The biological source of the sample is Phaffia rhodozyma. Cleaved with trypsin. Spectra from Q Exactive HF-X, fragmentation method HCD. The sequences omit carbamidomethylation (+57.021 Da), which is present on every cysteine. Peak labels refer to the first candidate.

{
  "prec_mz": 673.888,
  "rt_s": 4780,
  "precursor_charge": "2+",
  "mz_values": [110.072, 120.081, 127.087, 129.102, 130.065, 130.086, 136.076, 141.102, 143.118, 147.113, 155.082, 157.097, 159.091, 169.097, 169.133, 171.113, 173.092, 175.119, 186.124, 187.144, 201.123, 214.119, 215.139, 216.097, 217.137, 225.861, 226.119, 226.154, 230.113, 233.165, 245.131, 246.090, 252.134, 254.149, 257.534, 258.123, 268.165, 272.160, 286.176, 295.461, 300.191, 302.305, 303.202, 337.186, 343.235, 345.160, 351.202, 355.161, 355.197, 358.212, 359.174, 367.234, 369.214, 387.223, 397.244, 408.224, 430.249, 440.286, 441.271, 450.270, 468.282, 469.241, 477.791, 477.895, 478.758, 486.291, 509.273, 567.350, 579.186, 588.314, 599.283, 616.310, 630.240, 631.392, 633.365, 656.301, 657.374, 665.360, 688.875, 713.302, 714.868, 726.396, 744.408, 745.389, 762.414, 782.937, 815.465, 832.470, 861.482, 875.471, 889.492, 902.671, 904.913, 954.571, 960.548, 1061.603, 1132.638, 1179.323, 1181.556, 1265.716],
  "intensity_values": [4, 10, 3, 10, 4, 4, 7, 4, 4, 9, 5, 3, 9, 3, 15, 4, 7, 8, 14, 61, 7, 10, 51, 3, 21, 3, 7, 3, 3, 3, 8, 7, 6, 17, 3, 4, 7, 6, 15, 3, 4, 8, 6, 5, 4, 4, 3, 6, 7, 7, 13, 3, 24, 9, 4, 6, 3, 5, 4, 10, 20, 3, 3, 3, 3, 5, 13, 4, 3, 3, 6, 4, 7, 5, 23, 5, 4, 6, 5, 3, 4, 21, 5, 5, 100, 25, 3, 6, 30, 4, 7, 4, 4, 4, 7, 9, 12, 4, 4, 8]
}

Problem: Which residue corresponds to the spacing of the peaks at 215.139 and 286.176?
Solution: Gap 71.037: alanine (A), residue mass 71.037.

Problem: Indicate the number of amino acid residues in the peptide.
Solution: A total of 13 residues.

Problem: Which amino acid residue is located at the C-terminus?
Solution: Lysine [K].

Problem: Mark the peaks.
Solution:
120.081 → F immonium
127.087 → int. PG-CO
129.102 → y1-H2O
130.086 → y1-NH3
147.113 → y1
155.082 → int. PG
157.097 → int. GV
173.092 → int. AT
187.144 → a2
201.123 → int. TV
215.139 → b2
216.097 → int. TN
254.149 → int. VPG
268.165 → b3-H2O
272.160 → int. ATV
286.176 → b3
300.191 → int. TVV
355.197 → int. PGVT
369.214 → b4-H2O
387.223 → b4
397.244 → int. TVVP
408.224 → y3
468.282 → b5-H2O
469.241 → int. PGVTN
486.291 → b5
509.273 → y4
567.350 → b6-H2O
616.310 → int. PGVTNF
665.360 → y6
744.408 → y7-H2O
745.389 → y7-NH3
762.414 → y7
861.482 → y8
960.548 → y9
1061.603 → y10
1132.638 → y11

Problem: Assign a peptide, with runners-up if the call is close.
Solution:
1. TLATVVPGVTNFK (prob. 0.99)

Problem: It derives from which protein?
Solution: 60s ribosomal protein l31 (A0A0F7SMD5), residues 162 to 174.

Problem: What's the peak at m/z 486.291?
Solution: The ion at m/z 486.291 is b5, corresponding to the first 5 residues (TLATV), charge 1+.